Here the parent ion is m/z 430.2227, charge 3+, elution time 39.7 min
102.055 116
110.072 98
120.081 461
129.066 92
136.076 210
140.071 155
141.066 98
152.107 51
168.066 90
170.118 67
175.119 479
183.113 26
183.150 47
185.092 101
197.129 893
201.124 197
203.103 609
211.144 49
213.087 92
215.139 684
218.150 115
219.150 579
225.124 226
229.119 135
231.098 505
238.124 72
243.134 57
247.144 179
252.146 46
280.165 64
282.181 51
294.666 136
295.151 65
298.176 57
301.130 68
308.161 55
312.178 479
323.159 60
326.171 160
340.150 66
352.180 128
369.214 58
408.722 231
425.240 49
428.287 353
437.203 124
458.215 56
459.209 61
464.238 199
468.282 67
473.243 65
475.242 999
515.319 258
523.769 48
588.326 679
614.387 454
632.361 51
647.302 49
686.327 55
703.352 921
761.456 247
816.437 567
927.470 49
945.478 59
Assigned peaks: a1 = 102.06, H immonium = 110.07, Y immonium = 136.08, y1 = 175.12, int. LD-CO = 201.12, int. TE-CO = 203.10, int. TE-H2O = 213.09, a2 = 215.14, b2-H2O = 225.12, int. LD = 229.12, int. TE = 231.10, y3++ = 238.12, b2 = 243.13, y4++ = 294.67, y2-NH3 = 295.15, int. YH = 301.13, y2 = 312.18, b3-H2O = 326.17, y5++ = 352.18, y6++ = 408.72, y3-NH3 = 458.22, int. TELD = 459.21, y7-H2O++ = 464.24, y7++ = 473.24, y3 = 475.24, y8++ = 523.77, y4 = 588.33, y5-NH3 = 686.33, y5 = 703.35, y6 = 816.44, y7-H2O = 927.47, y7 = 945.48
Peptide: ELTELDIYHR (near certain, 99%)
Mods: none
Chemical formula: C57H89N15O19
Calculated monoisotopic mass: 1287.6459 Da
Precursor error: +0.3 ppm
Protein match: Autophagy-related protein 9A (ATG9A, Q7Z3C6)
Species: Homo sapiens
Precursor neutral mass: 1287.646 Da
Order taken from the database: E1-L2
Probable second peptide in the scan: VFVSPLAK [z=2] - y2 = 218.15, b2 = 247.14, y4 = 428.29, y5 = 515.32, y6 = 614.39, y7 = 761.46

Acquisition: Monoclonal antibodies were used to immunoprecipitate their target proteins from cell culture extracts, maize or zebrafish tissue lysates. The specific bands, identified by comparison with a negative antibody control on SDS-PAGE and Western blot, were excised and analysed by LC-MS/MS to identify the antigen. Digested with trypsin. Fragmentation technique: HCD.